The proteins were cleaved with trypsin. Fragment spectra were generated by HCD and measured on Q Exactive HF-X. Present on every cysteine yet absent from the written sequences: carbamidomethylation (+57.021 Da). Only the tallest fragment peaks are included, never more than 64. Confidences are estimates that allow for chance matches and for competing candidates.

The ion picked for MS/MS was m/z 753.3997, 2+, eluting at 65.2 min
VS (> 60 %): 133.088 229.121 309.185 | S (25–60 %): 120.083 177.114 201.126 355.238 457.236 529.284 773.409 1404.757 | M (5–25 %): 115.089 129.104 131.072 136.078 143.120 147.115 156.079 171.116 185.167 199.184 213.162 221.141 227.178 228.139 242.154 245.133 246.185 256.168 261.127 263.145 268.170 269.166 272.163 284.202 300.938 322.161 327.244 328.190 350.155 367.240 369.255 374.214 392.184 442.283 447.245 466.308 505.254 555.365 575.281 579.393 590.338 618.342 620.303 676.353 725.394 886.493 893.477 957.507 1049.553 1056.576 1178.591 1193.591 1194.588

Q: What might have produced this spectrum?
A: DIVEYIPFPYLH
Posterior probability: 99%

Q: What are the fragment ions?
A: 156.08 = y1+; 269.17 = y2+; 529.28 = y4+; 676.35 = y5+; 773.41 = y6+; 886.49 = y7+; 1049.55 = y8+; 1178.59 = y9+; 229.12 = b2+; 328.19 = b3+; 457.24 = b4+; 620.30 = b5+; 201.13 = a2+; 374.21 = int YIP; 392.18 = int VEY; 505.25 = int PFPY; 120.08 = immonium F; 136.08 = immonium Y

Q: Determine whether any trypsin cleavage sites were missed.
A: There are none.

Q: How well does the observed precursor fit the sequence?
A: The error is +16.3 ppm, given a calculated m/z of 753.3874.